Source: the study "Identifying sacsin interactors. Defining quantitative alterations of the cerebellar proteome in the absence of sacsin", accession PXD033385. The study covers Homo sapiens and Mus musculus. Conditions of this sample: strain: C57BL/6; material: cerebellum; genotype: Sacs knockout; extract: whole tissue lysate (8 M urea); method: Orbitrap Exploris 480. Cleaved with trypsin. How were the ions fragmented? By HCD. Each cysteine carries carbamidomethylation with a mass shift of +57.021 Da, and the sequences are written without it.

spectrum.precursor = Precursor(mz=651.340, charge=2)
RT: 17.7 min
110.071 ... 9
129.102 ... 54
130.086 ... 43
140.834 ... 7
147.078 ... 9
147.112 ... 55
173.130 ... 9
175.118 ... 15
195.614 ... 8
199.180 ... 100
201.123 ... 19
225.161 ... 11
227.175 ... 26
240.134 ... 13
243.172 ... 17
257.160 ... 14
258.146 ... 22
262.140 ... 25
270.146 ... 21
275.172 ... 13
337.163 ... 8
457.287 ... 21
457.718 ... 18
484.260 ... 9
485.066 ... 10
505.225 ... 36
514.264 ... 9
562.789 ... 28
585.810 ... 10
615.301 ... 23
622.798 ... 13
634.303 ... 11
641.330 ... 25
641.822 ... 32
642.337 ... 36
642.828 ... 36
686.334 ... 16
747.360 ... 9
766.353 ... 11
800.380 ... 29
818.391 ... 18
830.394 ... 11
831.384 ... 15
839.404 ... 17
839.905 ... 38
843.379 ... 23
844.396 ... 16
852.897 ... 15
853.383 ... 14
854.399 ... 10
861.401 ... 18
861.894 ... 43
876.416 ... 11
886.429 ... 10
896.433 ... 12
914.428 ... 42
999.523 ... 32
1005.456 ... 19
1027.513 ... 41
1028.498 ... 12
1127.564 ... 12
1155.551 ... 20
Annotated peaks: 129.102: y1-H2O, 130.086: y1-NH3, 147.112: y1, 257.160: y2-H2O, 258.146: y2-NH3, 275.172: y2, 457.718: b9(2+), 484.260: b5, 514.264: b10(2+), 585.810: y11-NH3(2+), 615.301: b6, 642.337: precursor-H2O(2+), 642.828: precursor-NH3(2+), 686.334: b7, 800.380: b8, 886.429: a9, 896.433: b9-H2O, 914.428: b9, 1027.513: b10, 1127.564: a11, 1155.551: b11
What it could be:
1. NRAAAMANNLQK (almost certain)
Calculated monoisotopic mass: 1300.6670 Da; Intensity explained: 40%; Cleavages seen: 7 of 11; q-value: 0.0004; Observed mass: 1300.665 Da; Order taken from the database: N1-A5